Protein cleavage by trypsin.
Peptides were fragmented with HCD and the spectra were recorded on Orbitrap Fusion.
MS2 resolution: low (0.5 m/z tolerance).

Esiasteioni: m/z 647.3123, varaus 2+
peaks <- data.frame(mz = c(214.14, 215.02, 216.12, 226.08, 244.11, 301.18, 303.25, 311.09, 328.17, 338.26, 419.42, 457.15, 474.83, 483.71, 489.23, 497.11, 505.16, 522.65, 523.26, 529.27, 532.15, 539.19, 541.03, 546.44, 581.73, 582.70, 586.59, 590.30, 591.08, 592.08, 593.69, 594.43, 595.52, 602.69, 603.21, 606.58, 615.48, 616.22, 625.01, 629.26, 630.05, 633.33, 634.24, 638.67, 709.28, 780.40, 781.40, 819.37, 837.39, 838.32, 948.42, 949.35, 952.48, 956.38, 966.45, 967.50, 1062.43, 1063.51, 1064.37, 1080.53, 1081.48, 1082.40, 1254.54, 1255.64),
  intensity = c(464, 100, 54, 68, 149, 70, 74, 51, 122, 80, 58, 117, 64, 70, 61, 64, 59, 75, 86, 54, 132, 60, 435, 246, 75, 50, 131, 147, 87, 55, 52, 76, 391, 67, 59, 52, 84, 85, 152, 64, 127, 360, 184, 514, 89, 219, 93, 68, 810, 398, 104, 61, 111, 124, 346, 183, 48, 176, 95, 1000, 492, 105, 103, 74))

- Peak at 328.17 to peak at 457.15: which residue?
  The step is 128.98; glutamate (E) has residue mass 129.04 and matches it.

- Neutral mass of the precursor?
  The calculation (m/z − 1.00728) × 2 returns 1292.610 Da.

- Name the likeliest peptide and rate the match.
  NVNEGFSGGERK - confident, 99%

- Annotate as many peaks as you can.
  214.14 = b2 | 303.25 = y2 | 311.09 = b3-NH3 | 328.17 = b3 | 419.42 = y8^2 | 457.15 = b4 | 474.83 = y9-H2O^2 | 483.71 = y9^2 | 489.23 = y4 | 497.11 = b5-NH3 | 529.27 = y5-NH3 | 541.03 = y10^2 | 546.44 = y5 | 590.30 = y11^2 | 616.22 = y6-NH3 | 633.33 = y6 | 634.24 = y6 isotope | 638.67 = precursor-H2O^2 | 780.40 = y7 | 781.40 = y7 isotope | 819.37 = y8-H2O | 837.39 = y8 | 838.32 = y8 isotope | 948.42 = y9-H2O | 966.45 = y9 | 967.50 = y9 isotope | 1062.43 = y10-H2O | 1063.51 = y10-NH3 | 1064.37 = y10-NH3 isotope | 1080.53 = y10 | 1081.48 = y10 isotope

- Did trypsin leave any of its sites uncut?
  The number of missed sites is 1: after R11.